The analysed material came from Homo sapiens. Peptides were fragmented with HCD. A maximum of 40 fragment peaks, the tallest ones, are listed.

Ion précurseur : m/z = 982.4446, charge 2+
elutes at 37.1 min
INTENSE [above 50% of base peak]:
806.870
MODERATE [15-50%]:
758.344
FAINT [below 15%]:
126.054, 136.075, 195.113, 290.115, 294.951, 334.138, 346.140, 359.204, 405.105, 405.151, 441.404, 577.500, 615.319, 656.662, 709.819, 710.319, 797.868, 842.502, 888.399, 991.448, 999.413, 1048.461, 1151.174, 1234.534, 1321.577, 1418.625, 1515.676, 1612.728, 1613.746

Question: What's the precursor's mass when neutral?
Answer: M = (m/z − 1.00728) × 2 = 1962.875 Da.

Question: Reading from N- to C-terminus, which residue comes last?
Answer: Residue: arginine (R).

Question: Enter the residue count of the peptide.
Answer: 18 amino acid residues.

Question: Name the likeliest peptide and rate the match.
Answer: STYPPPSWGSSSDQQPSR
Confidence in the match: 99%

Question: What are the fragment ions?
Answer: y_3 359.20 | y_5 615.32 | y_9 991.45 | y_10 1048.46 | y_12 1321.58 | y_13 1418.63 | y_13++ 709.82 | y_14 1515.68 | y_14++ 758.34 | y_15 1612.73 | y_15++ 806.87 | y_16++ 888.40 | b_12 1234.53 | y_15-H2O++ 797.87 | b_3-H2O 334.14 | int(PP) 195.11 | imm(Y) 136.08 | y_13++ isotope 710.32

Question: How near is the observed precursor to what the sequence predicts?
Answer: By calculation the m/z is 982.4427, which means an error of +2.0 ppm.

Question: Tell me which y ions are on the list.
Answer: y3, y5, y9, y10, y12, y13, y14, y15 and y16.

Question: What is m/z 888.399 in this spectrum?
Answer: Identity of m/z 888.399: y_16++ - the last 16 residues (YPPPSWGSSSDQQPSR), charge 2+.

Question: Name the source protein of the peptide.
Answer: Serine/threonine-protein kinase PAK 5 (PAK5, Q9P286), residues 409 to 426.